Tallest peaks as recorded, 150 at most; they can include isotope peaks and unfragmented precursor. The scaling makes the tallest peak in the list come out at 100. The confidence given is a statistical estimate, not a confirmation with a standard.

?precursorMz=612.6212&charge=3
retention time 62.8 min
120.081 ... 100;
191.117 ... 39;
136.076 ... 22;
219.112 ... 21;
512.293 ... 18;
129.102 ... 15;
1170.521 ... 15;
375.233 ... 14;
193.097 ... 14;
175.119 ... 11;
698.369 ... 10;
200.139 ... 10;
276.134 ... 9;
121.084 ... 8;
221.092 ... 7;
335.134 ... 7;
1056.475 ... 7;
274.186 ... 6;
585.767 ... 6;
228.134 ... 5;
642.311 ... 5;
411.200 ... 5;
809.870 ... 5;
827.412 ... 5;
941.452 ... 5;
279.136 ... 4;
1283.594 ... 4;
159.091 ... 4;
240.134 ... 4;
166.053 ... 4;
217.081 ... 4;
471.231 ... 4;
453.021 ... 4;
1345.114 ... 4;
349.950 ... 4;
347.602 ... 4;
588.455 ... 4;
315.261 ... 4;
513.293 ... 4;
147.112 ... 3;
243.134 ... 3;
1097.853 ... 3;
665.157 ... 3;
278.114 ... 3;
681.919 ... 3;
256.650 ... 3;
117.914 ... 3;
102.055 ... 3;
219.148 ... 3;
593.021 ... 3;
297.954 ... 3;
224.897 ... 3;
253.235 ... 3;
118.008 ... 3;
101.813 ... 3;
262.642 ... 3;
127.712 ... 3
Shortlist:
#1 FAGYNLNDNEWHTVR (0.99)
Molecular formula: C82H114N24O25 | Error: +1.7 ppm | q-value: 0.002
Interpreted peaks:
- 102.055: Imm-E
- 120.081: Imm-F
- 121.084: Imm-F iso1
- 136.076: Imm-Y
- 159.091: Imm-W
- 175.119: y1
- 191.117: a2
- 193.097: internal GY-CO
- 200.139: internal NL-CO
- 219.112: b2
- 221.092: internal GY
- 228.134: internal NL
- 256.650: y4++
- 274.186: y2
- 276.134: b3
- 278.114: internal YN
- 335.134: internal GYN
- 375.233: y3
- 471.231: y7++
- 512.293: y4
- 513.293: y4 iso1
- 585.767: y9++
- 642.311: y10++
- 698.369: y5
- 827.412: y6
- 941.452: y7
- 1056.475: y8
- 1170.521: y9
- 1283.594: y10

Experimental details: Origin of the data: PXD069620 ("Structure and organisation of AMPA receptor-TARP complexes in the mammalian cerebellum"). Sample organism: Sus scrofa domesticus. Sample details: material: cerebellar synaptosome AMPA receptor complexes; treatment: GluA4 nanobody (Nb74) pull-down. Enzyme used for proteolysis: trypsin. MS/MS on Q Exactive Plus, fragmentation by HCD.